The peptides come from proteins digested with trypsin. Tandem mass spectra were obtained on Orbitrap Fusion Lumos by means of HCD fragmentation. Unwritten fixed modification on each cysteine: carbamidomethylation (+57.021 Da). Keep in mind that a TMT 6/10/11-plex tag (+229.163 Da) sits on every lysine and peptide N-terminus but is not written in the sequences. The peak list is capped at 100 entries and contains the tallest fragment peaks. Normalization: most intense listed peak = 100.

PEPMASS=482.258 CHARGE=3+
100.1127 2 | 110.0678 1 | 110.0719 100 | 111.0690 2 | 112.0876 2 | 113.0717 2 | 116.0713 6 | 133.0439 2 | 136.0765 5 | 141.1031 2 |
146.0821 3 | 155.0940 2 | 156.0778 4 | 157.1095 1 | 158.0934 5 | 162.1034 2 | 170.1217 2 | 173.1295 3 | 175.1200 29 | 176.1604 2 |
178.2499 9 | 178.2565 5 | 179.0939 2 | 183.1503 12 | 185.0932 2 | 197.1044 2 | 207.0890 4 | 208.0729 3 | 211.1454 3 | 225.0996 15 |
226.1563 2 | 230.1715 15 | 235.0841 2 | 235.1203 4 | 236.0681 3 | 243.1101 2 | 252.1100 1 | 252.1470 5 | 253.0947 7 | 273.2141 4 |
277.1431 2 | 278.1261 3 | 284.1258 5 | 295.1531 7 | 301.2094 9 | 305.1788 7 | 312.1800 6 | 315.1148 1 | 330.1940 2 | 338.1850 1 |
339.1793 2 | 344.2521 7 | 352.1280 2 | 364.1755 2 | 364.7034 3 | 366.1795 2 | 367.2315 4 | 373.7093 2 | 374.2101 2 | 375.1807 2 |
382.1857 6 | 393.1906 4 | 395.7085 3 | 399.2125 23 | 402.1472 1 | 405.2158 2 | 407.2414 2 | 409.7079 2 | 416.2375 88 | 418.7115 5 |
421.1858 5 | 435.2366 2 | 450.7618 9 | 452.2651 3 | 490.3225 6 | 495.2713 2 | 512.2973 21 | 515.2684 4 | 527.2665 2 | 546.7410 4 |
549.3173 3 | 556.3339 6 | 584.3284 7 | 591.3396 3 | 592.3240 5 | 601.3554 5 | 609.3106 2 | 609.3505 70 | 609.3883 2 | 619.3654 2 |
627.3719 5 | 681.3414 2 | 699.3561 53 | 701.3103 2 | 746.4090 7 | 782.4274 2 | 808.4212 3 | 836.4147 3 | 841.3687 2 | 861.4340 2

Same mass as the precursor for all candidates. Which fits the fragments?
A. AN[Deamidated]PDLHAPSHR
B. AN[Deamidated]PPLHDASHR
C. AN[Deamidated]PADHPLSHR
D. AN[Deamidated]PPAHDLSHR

C = AN[Deamidated]PADHPLSHR. Matched fragment ions of the b and y series: 6 for A, 6 for B, 16 for C and 7 for D.

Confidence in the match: almost certain, 99%
Annotation: Imm-H 110.0719, Imm-R-NH3 112.0876, y1-H2O 157.1095, y1-NH3 158.0934, y1 175.1200, int(PL-CO) 183.1503, int(SH-CO) 197.1044, int(SH-H2O) 207.0890, int(PL) 211.1454, int(SH) 225.0996, whole tag 230.1715, int(HP) 235.1203, int(DH) 253.0947, a1 273.2141, int(N[Deamidated]PA) 284.1258, y2-NH3 295.1531, b1 301.2094, y5++ 305.1788, y2 312.1800, int(LSH) 338.1850, y6-H2O++ 364.7034, y6++ 373.7093, y3-NH3 382.1857, y3 399.2125, b6-H2O++ 409.7079, b2 416.2375, b6++ 418.7115, int(PADH) 421.1858, int(HPLS) 435.2366, y4 512.2973, y9++ 515.2684, a4 556.3339, b4 584.3284, y5-H2O 591.3396, y5-NH3 592.3240, y5 609.3505, b5-H2O 681.3414, b5 699.3561, y6 746.4090, a6 808.4212, b6 836.4147, y7 861.4340